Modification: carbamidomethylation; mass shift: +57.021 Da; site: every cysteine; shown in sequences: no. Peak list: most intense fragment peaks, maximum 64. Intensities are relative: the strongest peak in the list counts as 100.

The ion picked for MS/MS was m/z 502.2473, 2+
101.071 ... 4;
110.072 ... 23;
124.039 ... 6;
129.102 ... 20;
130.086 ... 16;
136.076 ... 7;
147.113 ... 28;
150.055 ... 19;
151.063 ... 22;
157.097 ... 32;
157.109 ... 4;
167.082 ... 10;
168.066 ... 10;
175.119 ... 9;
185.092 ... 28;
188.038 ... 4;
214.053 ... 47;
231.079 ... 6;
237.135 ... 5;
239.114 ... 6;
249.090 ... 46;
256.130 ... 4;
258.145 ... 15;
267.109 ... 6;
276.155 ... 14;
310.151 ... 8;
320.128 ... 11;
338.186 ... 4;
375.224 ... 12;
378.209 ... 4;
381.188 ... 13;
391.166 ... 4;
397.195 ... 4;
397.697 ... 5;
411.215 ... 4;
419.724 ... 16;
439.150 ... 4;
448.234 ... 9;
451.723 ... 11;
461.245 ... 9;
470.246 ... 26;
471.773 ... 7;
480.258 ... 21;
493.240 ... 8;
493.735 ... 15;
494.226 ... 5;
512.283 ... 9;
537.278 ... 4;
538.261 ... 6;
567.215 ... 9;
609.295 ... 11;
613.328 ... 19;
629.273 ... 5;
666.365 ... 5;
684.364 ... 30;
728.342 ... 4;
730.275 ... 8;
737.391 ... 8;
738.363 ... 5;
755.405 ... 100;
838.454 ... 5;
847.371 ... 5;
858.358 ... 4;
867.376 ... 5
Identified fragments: 755.41 y7, 249.09 b2, 684.36 y6, 147.11 y1, 185.09 b2-CH4SO, 470.25 precursor-CH4SO++, 110.07 immonium H, 129.10 y1-H2O, 613.33 y5, 130.09 y1-NH3, 419.72 y8-CH4SO++, 258.15 y2-H2O, 493.74 precursor-NH3++, 276.16 y2, 381.19 AATH internal, 375.22 y3, 451.72 y8++, 320.13 b3, 512.28 y4, 493.24 precursor-H2O++, 310.15 ATH internal, 737.39 y7-H2O, 231.08 b2-H2O, 239.11 TH internal, 629.27 b6, 666.37 y6-H2O, 237.14 HV internal, 728.34 b7, 256.13 b3-CH4SO, 391.17 b4, 378.21 y7++
Best hit: TM[Oxidation]AATHVEK (99%)
Modified residues: oxidation on M2 | Intensity explained: 62% | Cleavages seen: 8 of 8 | Protein match: Vitamin B12-dependent ribonucleotide reductase (C7S16_2197, A0AAW9CWZ9) | Neutral mass: 1002.480 Da | Residues whose order the peaks leave open: none

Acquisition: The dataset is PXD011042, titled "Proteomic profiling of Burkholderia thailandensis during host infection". Species in the dataset: Homo sapiens and Burkholderia thailandensis. Recorded for this sample: extract: total lysate (input); fraction: gel band 9. Digestion: trypsin. Tandem mass spectra were obtained on Q Exactive.